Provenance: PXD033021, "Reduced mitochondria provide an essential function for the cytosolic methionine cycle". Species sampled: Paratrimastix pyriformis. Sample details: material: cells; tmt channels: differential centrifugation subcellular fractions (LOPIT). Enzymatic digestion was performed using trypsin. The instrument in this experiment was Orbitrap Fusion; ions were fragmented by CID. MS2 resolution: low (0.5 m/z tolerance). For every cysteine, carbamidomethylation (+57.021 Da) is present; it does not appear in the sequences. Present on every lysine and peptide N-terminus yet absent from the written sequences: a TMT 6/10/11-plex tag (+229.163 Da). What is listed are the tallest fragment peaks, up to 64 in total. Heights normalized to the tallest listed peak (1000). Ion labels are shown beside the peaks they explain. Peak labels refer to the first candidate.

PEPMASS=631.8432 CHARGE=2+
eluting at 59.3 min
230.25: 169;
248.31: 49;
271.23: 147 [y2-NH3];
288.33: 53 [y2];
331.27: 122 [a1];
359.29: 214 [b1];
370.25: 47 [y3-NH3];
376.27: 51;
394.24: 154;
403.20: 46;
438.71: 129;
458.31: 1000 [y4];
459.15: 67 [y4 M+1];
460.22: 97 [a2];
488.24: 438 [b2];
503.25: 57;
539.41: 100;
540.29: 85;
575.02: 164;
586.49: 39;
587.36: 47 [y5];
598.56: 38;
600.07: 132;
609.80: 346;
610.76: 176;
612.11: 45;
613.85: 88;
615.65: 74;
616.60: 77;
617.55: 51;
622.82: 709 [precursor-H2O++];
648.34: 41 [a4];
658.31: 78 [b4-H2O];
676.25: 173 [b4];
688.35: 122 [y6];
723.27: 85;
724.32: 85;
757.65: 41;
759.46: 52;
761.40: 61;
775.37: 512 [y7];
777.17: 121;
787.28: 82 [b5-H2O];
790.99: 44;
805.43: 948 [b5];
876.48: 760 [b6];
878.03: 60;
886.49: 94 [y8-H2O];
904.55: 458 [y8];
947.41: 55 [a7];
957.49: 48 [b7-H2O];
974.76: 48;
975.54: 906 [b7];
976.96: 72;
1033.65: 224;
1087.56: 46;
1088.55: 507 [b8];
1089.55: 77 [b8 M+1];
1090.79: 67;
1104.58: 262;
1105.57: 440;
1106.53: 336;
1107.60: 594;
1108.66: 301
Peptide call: EESTEAVLR
Match probability: 0.99
PTMs: only the fixed ones
Cleavages seen: 8 of 8
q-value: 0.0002
Protein: Bardet-Biedl syndrome 7 protein (PAPYR_61, A0ABQ8UZR5)
Neutral mass: 1261.672 Da